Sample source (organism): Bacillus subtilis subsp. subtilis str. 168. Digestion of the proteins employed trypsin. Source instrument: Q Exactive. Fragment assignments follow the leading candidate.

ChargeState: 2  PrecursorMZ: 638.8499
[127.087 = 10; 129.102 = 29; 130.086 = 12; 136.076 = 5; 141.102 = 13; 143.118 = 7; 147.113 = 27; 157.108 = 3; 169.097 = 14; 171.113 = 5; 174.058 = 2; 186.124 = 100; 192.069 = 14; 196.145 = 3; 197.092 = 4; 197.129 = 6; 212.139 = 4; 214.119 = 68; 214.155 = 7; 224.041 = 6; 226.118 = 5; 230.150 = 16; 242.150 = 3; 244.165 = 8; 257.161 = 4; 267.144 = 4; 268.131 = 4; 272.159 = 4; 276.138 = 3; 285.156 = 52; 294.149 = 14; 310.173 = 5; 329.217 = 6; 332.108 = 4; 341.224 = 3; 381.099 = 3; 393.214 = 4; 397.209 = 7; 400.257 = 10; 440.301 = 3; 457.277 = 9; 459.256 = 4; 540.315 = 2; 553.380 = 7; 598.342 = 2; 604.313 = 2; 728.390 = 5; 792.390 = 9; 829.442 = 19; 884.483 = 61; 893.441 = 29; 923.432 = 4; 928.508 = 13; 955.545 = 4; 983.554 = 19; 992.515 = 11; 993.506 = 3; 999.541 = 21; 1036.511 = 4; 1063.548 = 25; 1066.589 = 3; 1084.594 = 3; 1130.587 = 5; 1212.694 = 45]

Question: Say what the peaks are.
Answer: 129.10 [y1-H2O]; 130.09 [y1-NH3]; 147.11 [y1]; 230.15 [y2-CH4SO]; 276.14 [y2-H2O]; 294.15 [y2]; 329.22 [y3-CH4SO]; 341.22 [b3]; 393.21 [y3]; 440.30 [b4]; 553.38 [b5]; 884.48 [b8]; 983.55 [b9]; 1066.59 [b10-CH4SO]; 1130.59 [b10]

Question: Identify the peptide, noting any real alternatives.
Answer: RLAVLSEDVM[Oxidation]K - 0.99

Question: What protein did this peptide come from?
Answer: Phosphoglucomutase (pgcA, P18159), residues 560 to 570.

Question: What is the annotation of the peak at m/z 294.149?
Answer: m/z: 294.149 | Ion: y2 | Description: the last 2 residues (MK), charge 1+

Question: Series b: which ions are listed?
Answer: b3, b4, b5, b8, b9 and b10.

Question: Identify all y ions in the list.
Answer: y1, y2 and y3.